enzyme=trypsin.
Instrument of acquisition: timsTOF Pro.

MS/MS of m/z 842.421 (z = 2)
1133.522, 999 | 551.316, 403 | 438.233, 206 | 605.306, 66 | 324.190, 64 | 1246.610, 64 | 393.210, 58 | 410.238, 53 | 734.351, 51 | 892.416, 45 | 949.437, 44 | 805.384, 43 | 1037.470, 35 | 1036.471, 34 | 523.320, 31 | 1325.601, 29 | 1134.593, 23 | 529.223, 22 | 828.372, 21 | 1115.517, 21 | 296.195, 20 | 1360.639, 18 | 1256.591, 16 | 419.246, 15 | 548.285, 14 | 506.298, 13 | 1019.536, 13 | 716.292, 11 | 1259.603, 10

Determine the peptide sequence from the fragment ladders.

Precursor at m/z 842.421 and 2+, hence neutral mass 1682.827 Da.

y series, C-terminal end first, starting from the mass of water plus a proton (19.018):
y? 419.246: +400.228 = a gap that this step does not resolve
y? 548.285: +129.039 = E
y? 605.306: +57.021 = G
y? 734.351: +129.045 = E
y? 805.384: +71.033 = A
y? 892.416: +87.032 = S
y? 949.437: +57.021 = G
y? 1036.471: +87.034 = S
y? 1133.522: +97.051 = P
y? 1246.610: +113.088 = L/I
y? 1360.639: +114.029 = N
Step from the last y ion to MH+: 323.20 = a gap that this step does not resolve

The b ladder begins at 1.007 (a proton) and is read from the N-terminus:
b? 324.190: +323.183 = a gap that this step does not resolve
b? 438.233: +114.043 = N
b? 551.316: +113.083 = L/I

Putting the steps together: [gap 323.183]NLPSGSAEGE[gap 400.228]. This is not a full sequence. Mass does not tell L from I, so L stands for either.

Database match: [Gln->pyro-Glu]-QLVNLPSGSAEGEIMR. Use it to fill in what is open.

Gap 323.183 -> [Gln->pyro-Glu]-QLV (323.185)
Gap 400.228 -> IMR (400.226)
Whole peptide: calculated 1682.830 Da, measured 1682.827.

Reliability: very strong
Marked peaks: 296.195 -> a3, 324.190 -> b3, 410.238 -> a4, 419.246 -> y3, 438.233 -> b4, 523.320 -> a5, 529.223 -> PSGSAE internal, 548.285 -> y4, 551.316 -> b5, 605.306 -> y5, 734.351 -> y6, 805.384 -> y7, 892.416 -> y8, 949.437 -> y9, 1036.471 -> y10, 1037.470 -> y10 iso1, 1115.517 -> y11-H2O, 1133.522 -> y11, 1246.610 -> y12, 1360.639 -> y13